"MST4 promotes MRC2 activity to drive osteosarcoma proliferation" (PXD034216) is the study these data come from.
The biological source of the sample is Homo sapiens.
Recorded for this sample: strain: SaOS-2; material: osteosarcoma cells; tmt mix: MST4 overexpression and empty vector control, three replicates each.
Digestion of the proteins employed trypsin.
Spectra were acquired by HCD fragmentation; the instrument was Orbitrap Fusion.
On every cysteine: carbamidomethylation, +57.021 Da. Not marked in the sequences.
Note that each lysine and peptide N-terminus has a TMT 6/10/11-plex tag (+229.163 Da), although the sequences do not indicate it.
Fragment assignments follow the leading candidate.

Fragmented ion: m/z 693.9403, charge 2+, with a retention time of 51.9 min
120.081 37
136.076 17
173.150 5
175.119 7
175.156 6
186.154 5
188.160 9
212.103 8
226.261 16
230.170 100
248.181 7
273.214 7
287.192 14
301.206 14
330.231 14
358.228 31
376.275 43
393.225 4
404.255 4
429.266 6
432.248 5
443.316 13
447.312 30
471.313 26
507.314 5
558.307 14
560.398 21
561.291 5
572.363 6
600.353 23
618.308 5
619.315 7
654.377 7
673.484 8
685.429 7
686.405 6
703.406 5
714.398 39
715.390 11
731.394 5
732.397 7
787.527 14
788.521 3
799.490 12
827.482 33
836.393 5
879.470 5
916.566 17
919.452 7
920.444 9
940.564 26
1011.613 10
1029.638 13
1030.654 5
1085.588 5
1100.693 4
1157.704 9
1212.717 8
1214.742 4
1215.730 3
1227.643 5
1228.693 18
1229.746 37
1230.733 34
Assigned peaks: 376.28 = y1, 447.31 = y2, 560.40 = y3, 673.48 = y4, 787.53 = y5, 916.57 = y6, 1029.64 = y7, 1100.69 = y8, 287.19 = b1, 358.23 = b2, 471.31 = b3, 600.35 = b4, 714.40 = b5, 827.48 = b6, 940.56 = b7, 1011.61 = b8, 330.23 = a2, 443.32 = a3, 572.36 = a4, 686.41 = a5, 799.49 = a6, 685.43 = parent-17(2+), 230.17 = cleaved tag
Peptide call: GAIENLLAK - 0.99
Mods: only the fixed ones; Calculated monoisotopic mass: 1385.8648 Da; Mass error: +0.9 ppm; Share of listed intensity explained: 57%; Protein: E3 ubiquitin-protein ligase TRIM33 (TRIM33, Q9UPN9); Position in protein: 321-329; Stretches of unproven order: none